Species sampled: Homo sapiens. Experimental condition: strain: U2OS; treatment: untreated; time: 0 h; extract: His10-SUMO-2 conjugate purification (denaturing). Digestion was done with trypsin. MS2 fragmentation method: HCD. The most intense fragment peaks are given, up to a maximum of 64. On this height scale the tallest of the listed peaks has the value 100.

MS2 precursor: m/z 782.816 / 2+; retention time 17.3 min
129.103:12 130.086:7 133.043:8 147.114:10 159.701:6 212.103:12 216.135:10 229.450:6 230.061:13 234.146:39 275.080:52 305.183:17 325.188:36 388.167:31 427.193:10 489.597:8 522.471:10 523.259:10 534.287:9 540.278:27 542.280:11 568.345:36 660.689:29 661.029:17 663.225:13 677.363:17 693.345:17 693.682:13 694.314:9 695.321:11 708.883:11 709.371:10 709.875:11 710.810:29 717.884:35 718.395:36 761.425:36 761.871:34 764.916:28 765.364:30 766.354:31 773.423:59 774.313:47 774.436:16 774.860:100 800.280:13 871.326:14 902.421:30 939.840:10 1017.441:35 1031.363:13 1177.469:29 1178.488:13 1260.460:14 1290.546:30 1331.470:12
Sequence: C[Carbamidomethyl]NLC[Carbamidomethyl]DHAC[Carbamidomethyl]TQASK
Assignment confidence: 90%
Alternatives: none found
Mods: carbamidomethylation on C1, carbamidomethylation on C4 and carbamidomethylation on C8
Theoretical neutral mass: 1563.6228 Da
Intensity explained: 39%
Backbone bonds with an ion: 10 of 12
Measured neutral mass: 1563.617 Da
Order not fixed by the main ion series: C1-N2, T9-Q10
Peak identities: y1-H2O at 129.10, y1-NH3 at 130.09, a1 at 133.04, y1 at 147.11, y2-H2O at 216.14, y2 at 234.15, b2 at 275.08, y3 at 305.18, b3 at 388.17, y5 at 534.29, b5 at 663.23, y6 at 694.31, y7 at 765.36, p-NH3++ at 774.31, b6 at 800.28, b7 at 871.33, y8 at 902.42, y9 at 1017.44, b8 at 1031.36, y10 at 1177.47, b10 at 1260.46, y11 at 1290.55, b11 at 1331.47